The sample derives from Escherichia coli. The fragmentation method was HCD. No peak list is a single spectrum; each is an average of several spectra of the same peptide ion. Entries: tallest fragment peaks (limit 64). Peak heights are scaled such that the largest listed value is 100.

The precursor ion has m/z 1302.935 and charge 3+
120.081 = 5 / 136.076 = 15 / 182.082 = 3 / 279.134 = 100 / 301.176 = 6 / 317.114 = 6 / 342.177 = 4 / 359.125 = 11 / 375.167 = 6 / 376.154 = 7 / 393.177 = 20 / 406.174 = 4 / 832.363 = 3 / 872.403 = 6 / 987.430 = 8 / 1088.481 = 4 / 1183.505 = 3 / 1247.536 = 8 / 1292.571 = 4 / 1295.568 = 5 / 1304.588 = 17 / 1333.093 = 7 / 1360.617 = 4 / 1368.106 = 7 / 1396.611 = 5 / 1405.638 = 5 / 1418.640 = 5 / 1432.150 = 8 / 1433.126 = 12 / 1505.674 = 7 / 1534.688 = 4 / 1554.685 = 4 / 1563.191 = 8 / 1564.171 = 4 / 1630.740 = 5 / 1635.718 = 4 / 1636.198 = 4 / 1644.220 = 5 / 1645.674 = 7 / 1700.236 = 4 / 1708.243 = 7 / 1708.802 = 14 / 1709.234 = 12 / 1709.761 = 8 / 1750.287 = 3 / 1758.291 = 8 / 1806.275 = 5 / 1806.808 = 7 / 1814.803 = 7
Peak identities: 120.081 immonium F, 136.076 immonium Y, 182.082 y1, 279.134 y2, 342.177 int. QVN, 375.167 y3-H2O, 376.154 y3-NH3, 393.177 y3, 406.174 int. GGYQ, 872.403 b7, 987.430 b8, 1088.481 b9, 1183.505 b21^2, 1247.536 b22^2, 1292.571 b11, 1295.568 b23-NH3^2, 1368.106 b25^2, 1396.611 b26^2, 1405.638 b12, 1432.150 b27^2, 1505.674 b28^2, 1635.718 b31-NH3^2, 1636.198 b31-NH3^2 M+1, 1644.220 b31^2, 1708.243 b32^2, 1806.275 b34-NH3^2, 1814.803 b34^2
Leading candidate: LGWSQYHDTGFIPNNGPTHENQLGAGAFGGYQVNPY [90%]
Elemental formula: C177H244N48O54
Monoisotopic mass: 3905.7822 Da
Matched intensity: 63%
Bond coverage: 16 of 35